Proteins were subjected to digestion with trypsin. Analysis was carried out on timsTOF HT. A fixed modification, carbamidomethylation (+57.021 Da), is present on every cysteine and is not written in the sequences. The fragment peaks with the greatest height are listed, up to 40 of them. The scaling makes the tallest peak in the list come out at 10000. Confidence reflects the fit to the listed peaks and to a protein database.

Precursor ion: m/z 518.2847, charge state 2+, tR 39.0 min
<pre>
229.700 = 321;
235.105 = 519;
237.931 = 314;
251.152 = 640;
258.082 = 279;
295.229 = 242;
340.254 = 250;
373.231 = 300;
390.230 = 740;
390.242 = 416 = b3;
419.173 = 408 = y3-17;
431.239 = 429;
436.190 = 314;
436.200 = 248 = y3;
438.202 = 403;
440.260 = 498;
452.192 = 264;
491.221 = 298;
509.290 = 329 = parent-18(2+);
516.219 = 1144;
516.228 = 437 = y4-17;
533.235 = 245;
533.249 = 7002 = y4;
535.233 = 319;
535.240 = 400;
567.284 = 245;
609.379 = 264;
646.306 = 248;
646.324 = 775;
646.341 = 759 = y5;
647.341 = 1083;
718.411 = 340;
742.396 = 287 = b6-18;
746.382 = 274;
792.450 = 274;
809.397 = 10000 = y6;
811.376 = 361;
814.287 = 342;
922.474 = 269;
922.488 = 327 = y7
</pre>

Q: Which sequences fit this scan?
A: LIYIPCTR (99%)